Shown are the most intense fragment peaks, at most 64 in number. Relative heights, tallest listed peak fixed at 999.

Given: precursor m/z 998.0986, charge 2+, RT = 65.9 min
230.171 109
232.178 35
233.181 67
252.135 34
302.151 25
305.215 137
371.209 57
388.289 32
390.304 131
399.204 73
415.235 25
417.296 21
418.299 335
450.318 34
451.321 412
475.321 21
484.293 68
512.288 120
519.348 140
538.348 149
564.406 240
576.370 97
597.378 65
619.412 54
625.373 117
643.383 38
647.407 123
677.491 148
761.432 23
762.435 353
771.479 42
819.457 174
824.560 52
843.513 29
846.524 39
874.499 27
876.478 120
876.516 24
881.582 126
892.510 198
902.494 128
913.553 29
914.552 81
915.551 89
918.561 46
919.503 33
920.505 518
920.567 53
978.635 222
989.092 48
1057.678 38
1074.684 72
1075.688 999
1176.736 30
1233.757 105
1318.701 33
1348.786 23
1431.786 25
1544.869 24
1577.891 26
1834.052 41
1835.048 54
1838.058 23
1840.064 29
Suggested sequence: [TMTpro]-LTGADGTPPGFLLK[TMTpro] (prob. 0.99)
Mods: a TMTpro tag on the N-terminus and a TMTpro tag on K14
Elemental formula: C80[13C]14H153N17[15N]4O25
Error: +6.5 ppm
Intensity explained: 79%
Bonds covered: 13 of 13
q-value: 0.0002
Stretches of unproven order: none
Ion assignments:
y7: 1075.688
b7: 920.505
y1: 451.321
b5: 762.435
b1: 418.299
y2: 564.406
y6: 978.635
a7: 892.510
b6: 819.457
y7^2+: 538.348
y3: 677.491
b2: 519.348
intact tag: 305.215
a1: 390.304
b7-H2O: 902.494
y5: 881.582
b4: 647.407
int(PPGFL): 512.288
int(PPGFLL): 625.373
y9: 1233.757
b3: 576.370
int(PPGF): 399.204
a4: 619.412
y4: 824.560
p-H2O^2+: 989.092
int(PPG): 252.135
b11: 1318.701
y8: 1176.736
y13: 1577.891
int(PGF): 302.151
b12: 1431.786
int(PGFL): 415.235
b13: 1544.869
y10: 1348.786

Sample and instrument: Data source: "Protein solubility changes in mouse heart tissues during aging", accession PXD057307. Sample: Mus musculus. Sample conditions: material: heart tissue; fraction: 31. Proteins were cut into peptides with trypsin. Acquired on Q Exactive HF with HCD.